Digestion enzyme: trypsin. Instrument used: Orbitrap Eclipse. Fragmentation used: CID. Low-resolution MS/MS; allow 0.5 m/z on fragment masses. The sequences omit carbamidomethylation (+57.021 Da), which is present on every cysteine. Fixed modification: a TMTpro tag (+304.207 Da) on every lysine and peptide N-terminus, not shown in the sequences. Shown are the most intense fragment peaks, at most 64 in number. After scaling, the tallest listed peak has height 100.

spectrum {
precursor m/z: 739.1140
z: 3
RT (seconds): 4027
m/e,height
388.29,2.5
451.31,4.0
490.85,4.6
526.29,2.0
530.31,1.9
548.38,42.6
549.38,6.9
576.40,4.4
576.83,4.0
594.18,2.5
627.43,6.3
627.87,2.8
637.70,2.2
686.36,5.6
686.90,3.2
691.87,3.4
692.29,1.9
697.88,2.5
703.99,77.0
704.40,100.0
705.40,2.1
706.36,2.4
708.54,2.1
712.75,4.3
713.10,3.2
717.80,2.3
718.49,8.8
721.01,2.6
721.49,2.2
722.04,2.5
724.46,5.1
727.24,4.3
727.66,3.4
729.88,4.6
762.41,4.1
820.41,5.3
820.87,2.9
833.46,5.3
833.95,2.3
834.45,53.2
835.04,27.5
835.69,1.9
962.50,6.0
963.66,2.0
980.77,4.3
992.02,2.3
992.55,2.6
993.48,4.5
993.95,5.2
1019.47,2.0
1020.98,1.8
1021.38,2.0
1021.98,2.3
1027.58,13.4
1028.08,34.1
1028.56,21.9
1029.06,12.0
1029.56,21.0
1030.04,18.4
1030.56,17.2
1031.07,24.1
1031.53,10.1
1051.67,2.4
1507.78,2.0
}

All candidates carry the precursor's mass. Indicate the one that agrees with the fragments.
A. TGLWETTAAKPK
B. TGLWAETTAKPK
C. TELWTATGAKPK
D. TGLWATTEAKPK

B, TGLWAETTAKPK.

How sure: firm
Interpreted peaks:
y1: 451.31
y3^2+: 490.85
y2-H2O: 530.31
y2: 548.38
y2 isotope: 549.38
b3: 576.40
y5^2+: 576.83
y6^2+: 627.43
y7^2+: 691.87
y8-H2O^2+: 718.49
y8^2+: 727.66
b4: 762.41
y9^2+: 820.41
b5: 833.46
b10^2+: 834.45
b6: 962.50
y3: 980.77
y4: 1051.67